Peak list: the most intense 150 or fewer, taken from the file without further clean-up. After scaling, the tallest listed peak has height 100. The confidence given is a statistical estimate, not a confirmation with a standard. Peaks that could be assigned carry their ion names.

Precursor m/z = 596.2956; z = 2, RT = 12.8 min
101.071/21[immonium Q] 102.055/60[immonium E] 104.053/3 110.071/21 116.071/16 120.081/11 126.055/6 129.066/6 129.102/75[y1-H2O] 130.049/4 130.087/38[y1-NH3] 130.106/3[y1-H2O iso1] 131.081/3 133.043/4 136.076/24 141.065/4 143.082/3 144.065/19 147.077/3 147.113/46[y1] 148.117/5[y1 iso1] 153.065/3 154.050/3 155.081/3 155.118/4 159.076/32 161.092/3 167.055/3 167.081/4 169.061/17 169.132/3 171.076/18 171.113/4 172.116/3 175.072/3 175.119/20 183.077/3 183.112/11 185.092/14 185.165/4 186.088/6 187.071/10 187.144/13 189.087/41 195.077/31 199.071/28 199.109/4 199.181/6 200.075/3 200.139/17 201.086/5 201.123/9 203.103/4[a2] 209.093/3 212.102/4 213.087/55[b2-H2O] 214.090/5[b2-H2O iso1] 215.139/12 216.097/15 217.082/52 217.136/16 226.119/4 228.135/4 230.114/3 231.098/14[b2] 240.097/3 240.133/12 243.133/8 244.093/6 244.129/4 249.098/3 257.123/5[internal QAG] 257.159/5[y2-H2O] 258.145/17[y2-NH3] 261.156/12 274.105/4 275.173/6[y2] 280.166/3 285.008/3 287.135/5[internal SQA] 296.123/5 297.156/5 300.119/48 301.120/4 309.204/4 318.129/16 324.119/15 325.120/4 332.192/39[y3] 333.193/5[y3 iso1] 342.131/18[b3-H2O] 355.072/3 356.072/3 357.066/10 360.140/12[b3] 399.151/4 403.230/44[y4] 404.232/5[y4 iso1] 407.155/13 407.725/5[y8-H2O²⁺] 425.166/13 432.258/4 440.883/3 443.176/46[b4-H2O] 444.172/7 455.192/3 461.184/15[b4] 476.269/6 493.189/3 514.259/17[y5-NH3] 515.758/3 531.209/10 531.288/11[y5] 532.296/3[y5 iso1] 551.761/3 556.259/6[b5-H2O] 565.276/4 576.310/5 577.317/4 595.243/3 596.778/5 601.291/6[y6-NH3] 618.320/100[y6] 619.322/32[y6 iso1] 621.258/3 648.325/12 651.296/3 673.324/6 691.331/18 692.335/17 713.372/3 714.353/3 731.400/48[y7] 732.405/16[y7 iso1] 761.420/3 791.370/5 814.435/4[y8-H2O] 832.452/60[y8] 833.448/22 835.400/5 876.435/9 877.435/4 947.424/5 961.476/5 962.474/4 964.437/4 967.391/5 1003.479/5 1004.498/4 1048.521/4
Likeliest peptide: TQ(+0.98)ETLSQAGQK (98%)
PTMs: deamidation on Q2 | Molecular formula: C48H82N14O21 | Monoisotopic mass: 1190.5779 Da | Error: -1.0 ppm | Intensity explained: 46% | Protein match: Tumor protein D54 (TPD52L2, O43399) | Organism: Homo sapiens | Order not fixed by the main ion series: T1-Q2

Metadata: Source organism: Homo sapiens. The sample: run type: fraction series; material: post-mortem brain tissue; clinical group: dementia; fraction: ERLIC fraction 11. The peptides come from proteins digested with trypsin. The fragments were produced by HCD.